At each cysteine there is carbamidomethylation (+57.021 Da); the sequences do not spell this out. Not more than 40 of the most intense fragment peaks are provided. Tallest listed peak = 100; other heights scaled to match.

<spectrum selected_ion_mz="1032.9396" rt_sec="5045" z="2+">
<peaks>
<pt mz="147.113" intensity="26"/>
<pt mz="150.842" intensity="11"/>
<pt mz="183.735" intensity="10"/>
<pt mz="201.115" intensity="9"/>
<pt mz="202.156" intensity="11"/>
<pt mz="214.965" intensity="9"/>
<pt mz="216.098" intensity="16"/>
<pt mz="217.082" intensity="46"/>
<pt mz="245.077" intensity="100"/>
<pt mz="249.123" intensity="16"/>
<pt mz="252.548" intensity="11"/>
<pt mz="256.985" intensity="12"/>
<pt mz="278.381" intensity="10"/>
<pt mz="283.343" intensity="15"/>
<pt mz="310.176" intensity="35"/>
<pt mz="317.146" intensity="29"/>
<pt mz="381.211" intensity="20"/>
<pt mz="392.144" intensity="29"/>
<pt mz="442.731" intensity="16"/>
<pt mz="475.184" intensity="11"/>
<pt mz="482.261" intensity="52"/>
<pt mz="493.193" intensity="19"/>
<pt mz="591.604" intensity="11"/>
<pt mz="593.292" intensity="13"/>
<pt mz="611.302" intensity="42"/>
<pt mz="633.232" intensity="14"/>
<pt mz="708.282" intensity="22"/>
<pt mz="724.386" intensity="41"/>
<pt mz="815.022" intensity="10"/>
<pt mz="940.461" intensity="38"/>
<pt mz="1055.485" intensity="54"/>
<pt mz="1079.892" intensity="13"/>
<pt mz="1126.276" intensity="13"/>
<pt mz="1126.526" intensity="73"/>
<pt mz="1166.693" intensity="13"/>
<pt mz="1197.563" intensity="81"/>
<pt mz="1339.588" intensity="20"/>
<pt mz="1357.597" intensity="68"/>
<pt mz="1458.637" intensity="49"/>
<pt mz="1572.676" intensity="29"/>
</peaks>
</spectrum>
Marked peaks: 147.113: y1 | 310.176: y2 | 381.211: y3 | 482.261: y4 | 611.302: y5 | 724.386: y6 | 940.461: y8 | 1055.485: y9 | 1126.526: y10 | 1197.563: y11 | 1357.597: y12 | 1458.637: y13 | 1572.676: y14 | 245.077: b2 | 392.144: b3 | 493.193: b4 | 708.282: b6 | 593.292: y5-H2O | 1339.588: y12-H2O | 475.184: b4-H2O | 217.082: a2 | 216.098: internal TN | 249.123: internal FT | 317.146: internal TNT
Interpretation: DEFTNTCAADSEIETAYK, near certain
PTMs: only the fixed ones
Chemical formula: C86H129N21O36S
Precursor mass error: +0.8 ppm
Backbone bonds with an ion: 15 of 17
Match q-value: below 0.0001
Measured neutral mass: 2063.865 Da

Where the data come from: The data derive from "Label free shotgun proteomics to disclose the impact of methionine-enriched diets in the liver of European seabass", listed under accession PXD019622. Source species: Dicentrarchus labrax. Recorded for this sample: material: liver; time: 85 days of feeding. The peptides result from digestion with trypsin. The peptides were measured on Q Exactive.